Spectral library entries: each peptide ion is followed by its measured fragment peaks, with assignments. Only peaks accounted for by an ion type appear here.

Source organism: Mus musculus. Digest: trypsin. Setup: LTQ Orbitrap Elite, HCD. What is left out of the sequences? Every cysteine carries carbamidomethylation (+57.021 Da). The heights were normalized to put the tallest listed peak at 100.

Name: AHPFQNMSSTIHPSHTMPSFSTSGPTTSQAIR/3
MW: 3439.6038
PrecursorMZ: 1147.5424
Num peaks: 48
175.119 12 y1
181.108 33 a2
209.103 100 b2
217.134 14 int(PF-CO)
235.119 5 int(HP)
239.114 3 int(HT)
245.130 12 int(PF)
332.161 3 int(PSF)
373.188 13 int(PFQ)
423.198 4 int(PSHT)
453.225 6 b4
554.242 5 int(PSHTM)
581.287 3 b5
618.270 4 int(PFQNM)
768.888 9 y15^2
827.896 3 b15-H2O^2
873.481 9 y8
878.408 4 b16-H2O^2
930.499 13 y9
952.939 3 b17^2
953.451 7 y18^2
1017.538 11 y10
1036.494 6 y20-H2O^2
1036.983 5 y20-NH3^2
1045.503 21 y20^2
1105.018 6 y21-H2O^2
1105.535 9 y21-NH3^2
1118.565 11 y11
1141.886 4 p-NH3^3
1205.615 15 y12
1214.556 5 b11
1308.129 11 y25^2
1351.627 8 b12
1352.659 11 y13
1373.664 4 y26^2
1430.677 9 y27^2
1431.176 20 y27^2 M+1
1439.717 6 y14
1486.194 11 y28-NH3^2
1494.722 6 y28^2
1536.767 70 y15
1559.244 4 y29-H2O^2
1568.256 7 y29^2
1607.772 6 y30-H2O^2
1608.254 14 y30-NH3^2
1616.758 43 y30^2
1667.806 14 y16
1768.867 10 y17
Posterior probability: 0.99

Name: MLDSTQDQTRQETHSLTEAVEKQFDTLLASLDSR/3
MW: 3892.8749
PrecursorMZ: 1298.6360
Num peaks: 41
120.080 7 imm(F)
129.113 4 imm(R)
175.119 8 y1
217.137 10 a2
262.151 100 y2
360.153 7 b3
377.178 11 y3
537.267 8 y10-NH3^2
577.294 19 y5
648.328 16 y6
747.410 9 y13^2
761.413 17 y7
791.326 7 b7
871.384 8 b15-NH3^2
879.887 30 b15^2
927.421 11 b16-H2O^2
936.421 9 b16^2
975.547 34 y9
977.946 15 b17-H2O^2
986.947 8 b17^2
987.456 10 b17^2 M+1
1042.957 12 b18-NH3^2
1051.469 23 b18^2
1086.992 42 b19^2
1090.567 22 y10
1136.527 24 b20^2
1201.036 20 b21^2
1237.640 45 y11
1265.098 21 b22^2
1292.953 44 p-NH3^3
1320.127 13 b23-H2O^2
1329.127 16 b23^2
1348.679 12 y12-NH3
1365.702 38 y12
1433.625 13 b12
1460.180 14 b25^2
1493.787 28 y13
1622.825 33 y14
1671.756 12 b14
1721.922 13 y15
1792.917 12 y16
Posterior probability: 0.99

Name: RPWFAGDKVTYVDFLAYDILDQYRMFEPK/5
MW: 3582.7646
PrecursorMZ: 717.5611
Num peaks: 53
120.081 76 imm(F)
129.102 24 y1-H2O
136.076 54 imm(Y)
147.112 6 y1
201.123 9 int(VT)
207.113 15 int(AY-CO)
226.155 10 y2-H2O
235.108 11 int(AY)
237.124 9 int(TY-CO)
244.166 73 y2
251.102 5 int(YD-CO)
254.161 10 b2
265.118 11 int(TY)
279.098 9 int(YD)
350.134 14 int(AYD)
355.198 9 y3-H2O
378.165 5 int(YVD)
392.182 8 int(YDI)
463.217 5 int(LAYD)
479.213 6 int(TYVD)
529.282 6 b9^2
549.774 12 y8^2
570.802 6 b10-H2O^2
573.277 5 y13^3
579.808 6 b10^2
580.306 6 b10^2 M+1
587.310 9 b4
607.286 14 y9^2
651.323 5 y5
658.340 10 b5
661.337 26 b11^2
663.828 33 y10^2
702.366 8 b12-NH3^2
710.868 16 b12^2
720.371 43 y11^2
759.377 8 b13-H2O^2
768.385 100 b13^2
777.884 72 y12^2
830.404 12 b7
832.914 11 b14-H2O^2
841.922 58 b14^2
859.417 93 y13^2
894.934 85 y14^2
898.462 11 b15^2
933.976 10 b16^2
951.474 14 y15^2
958.485 6 b8
1057.550 7 b9
1073.025 5 b18^2
1073.534 7 b18^2 M+1
1098.547 7 y8
1213.564 13 y9
1326.654 9 y10
Posterior probability: 0.99